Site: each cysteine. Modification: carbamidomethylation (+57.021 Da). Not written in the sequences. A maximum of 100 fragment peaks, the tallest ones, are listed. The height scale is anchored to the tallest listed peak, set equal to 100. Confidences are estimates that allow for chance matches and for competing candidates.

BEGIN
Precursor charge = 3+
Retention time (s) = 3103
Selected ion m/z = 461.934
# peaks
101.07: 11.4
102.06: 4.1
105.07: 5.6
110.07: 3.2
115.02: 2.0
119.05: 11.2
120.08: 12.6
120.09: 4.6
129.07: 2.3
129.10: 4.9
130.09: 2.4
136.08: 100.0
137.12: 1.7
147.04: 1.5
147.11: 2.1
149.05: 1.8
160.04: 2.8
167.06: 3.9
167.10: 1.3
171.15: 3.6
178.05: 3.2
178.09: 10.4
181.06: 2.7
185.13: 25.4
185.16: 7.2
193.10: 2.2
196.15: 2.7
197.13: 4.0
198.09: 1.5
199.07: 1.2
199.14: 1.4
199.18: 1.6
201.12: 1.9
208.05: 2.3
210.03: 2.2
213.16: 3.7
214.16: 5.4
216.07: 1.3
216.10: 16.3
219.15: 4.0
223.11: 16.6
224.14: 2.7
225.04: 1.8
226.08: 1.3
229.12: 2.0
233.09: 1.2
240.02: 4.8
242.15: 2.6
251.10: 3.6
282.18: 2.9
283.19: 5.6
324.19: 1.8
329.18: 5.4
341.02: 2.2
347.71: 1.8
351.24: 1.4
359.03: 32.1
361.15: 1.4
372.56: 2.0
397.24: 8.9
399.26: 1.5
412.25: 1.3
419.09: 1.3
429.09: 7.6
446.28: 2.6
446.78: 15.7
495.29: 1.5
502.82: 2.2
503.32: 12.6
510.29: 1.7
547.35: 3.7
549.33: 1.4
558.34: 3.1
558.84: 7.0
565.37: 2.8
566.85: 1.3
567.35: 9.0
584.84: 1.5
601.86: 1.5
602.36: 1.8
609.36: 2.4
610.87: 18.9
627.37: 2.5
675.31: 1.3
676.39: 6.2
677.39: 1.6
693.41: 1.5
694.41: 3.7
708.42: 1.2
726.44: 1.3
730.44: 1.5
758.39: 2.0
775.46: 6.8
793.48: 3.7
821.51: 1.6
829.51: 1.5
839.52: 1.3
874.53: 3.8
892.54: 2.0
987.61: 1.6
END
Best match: YSQLVVETIR[Label:13C(6)15N(4)]R[Label:13C(6)15N(4)] (prob. 99%)
Monoisotopic mass: 1382.7785 Da
Explained intensity: 63%
Backbone bonds with an ion: 9 of 10
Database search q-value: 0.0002
Taxon: Homo sapiens
Order taken from the database: T8-I9
Ions assigned: 185.13 (y1) | 351.24 (y2) | 565.37 (y4) | 283.19 (y4²⁺) | 694.41 (y5) | 347.71 (y5²⁺) | 793.48 (y6) | 397.24 (y6²⁺) | 892.54 (y7) | 446.78 (y7²⁺) | 503.32 (y8²⁺) | 567.35 (y9²⁺) | 610.87 (y10²⁺) | 251.10 (b2) | 676.39 (y5-H2O) | 677.39 (y5-NH3) | 775.46 (y6-H2O) | 874.53 (y7-H2O) | 558.34 (y9-H2O²⁺) | 558.84 (y9-NH3²⁺) | 601.86 (y10-H2O²⁺) | 233.09 (b2-H2O) | 361.15 (b3-H2O) | 223.11 (a2) | 171.15 (int(VV-CO)) | 185.16 (int(LV-CO)) | 198.09 (int(SQ-H2O)) | 199.14 (int(VV)) | 201.12 (int(VE-CO)) | 213.16 (int(LV)) | 214.16 (int(QL-CO)) | 216.10 (int(SQ)) | 229.12 (int(VE)) | 242.15 (int(QL)) | 329.18 (int(SQL)) | 510.29 (int(ETIR[Label:13C(6)15N(4)])) | 101.07 (imm Q) | 102.06 (imm E) | 136.08 (imm Y) | 602.36 (y10-H2O²⁺ M+1)

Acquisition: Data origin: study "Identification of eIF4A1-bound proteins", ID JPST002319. Sample: Homo sapiens. Conditions of this sample: strain: HEK293; material: cells; extract: streptavidin pulldown; silac mix: light naive cells vs heavy SBP-tagged eIF4A1-expressing cells. The protein sample was treated with trypsin for digestion. What were the spectra measured on? Q Exactive.